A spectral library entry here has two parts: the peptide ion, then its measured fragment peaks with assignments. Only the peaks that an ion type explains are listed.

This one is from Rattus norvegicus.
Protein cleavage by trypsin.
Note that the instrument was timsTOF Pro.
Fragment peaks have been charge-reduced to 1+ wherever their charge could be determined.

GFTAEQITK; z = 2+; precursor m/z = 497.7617
{248.160, 6} [y2]; {288.132, 6} [b3-H2O]; {361.244, 6} [y3]; {386.714, 3} [y7-H2O^2]; {395.716, 5} [y7^2]
{430.191, 5} [internal TAEQ]; {460.247, 8} [y8-H2O^2]; {472.274, 7} [y4-NH3]; {489.299, 10} [y4]; {600.331, 5} [y5-H2O]
{616.271, 11} [b6-H2O]; {618.342, 42} [y5]; {689.381, 67} [y6]; {729.347, 6} [b7-H2O]; {772.416, 16} [y7-H2O]
{790.425, 100} [y7]
Assignment confidence: high, 99%